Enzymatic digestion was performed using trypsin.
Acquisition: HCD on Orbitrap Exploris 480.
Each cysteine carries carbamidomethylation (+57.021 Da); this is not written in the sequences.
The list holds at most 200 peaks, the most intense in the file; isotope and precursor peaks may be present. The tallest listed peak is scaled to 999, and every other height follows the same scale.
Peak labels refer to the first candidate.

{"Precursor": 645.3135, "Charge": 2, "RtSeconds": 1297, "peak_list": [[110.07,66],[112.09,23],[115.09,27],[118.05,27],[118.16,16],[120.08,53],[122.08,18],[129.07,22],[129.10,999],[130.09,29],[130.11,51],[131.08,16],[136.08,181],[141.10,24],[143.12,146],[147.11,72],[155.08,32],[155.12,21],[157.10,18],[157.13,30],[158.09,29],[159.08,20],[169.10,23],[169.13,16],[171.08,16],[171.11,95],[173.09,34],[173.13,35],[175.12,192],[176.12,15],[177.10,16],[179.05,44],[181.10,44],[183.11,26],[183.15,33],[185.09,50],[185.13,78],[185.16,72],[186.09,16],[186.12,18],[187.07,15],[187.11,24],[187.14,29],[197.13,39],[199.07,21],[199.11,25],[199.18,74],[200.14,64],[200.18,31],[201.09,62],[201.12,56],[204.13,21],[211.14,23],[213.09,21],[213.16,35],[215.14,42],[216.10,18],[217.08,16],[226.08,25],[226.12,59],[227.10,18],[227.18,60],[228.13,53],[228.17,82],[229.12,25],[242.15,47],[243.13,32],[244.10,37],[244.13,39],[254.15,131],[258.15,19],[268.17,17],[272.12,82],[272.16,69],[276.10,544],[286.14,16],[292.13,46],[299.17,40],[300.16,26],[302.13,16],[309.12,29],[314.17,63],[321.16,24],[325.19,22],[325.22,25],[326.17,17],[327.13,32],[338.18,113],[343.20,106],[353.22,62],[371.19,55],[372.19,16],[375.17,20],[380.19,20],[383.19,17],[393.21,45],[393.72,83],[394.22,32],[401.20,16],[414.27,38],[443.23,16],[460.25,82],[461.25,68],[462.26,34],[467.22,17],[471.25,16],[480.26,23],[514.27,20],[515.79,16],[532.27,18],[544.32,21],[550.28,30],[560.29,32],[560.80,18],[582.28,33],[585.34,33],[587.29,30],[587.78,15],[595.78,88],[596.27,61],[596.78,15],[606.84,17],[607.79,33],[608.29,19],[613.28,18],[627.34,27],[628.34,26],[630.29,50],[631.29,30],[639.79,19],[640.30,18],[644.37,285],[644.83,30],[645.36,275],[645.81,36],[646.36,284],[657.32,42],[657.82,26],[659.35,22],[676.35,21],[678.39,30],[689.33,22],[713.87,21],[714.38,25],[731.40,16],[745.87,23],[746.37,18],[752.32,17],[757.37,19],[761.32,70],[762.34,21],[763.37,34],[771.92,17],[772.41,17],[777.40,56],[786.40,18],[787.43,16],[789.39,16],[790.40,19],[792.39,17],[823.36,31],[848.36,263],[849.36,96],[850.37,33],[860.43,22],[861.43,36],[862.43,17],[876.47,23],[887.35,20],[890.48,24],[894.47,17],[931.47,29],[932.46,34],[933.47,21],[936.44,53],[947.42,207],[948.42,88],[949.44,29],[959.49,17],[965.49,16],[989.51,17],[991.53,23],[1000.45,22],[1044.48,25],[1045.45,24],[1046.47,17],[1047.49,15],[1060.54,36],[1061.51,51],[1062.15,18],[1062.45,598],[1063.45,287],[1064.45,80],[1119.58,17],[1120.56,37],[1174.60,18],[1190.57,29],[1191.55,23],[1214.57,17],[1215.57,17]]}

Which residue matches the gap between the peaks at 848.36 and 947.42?
The two peaks differ by 99.06; this matches valine (V), residue mass 99.07.

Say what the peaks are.
- imm(R-NH3), 112.09
- imm(Y), 136.08
- y1-NH3, 158.09
- y1, 175.12
- y1 iso1, 176.12
- b2-NH3, 211.14
- b2, 228.17
- internal DVS, 302.13
- y2-NH3, 321.16
- b3-H2O, 325.19
- b3-NH3, 326.17
- y2, 338.18
- b3, 343.20
- y3, 467.22
- y9^2, 595.78
- y9^2 iso1, 596.27
- y9^2 iso2, 596.78
- y4, 630.29
- y4 iso1, 631.29
- y5, 761.32
- y6, 848.36
- y6 iso1, 849.36
- y6 iso2, 850.37
- y7, 947.42
- y7 iso1, 948.42
- y8, 1062.45
- y8 iso1, 1063.45
- y8 iso2, 1064.45

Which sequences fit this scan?
#1 VKDVSMYEYR 0.99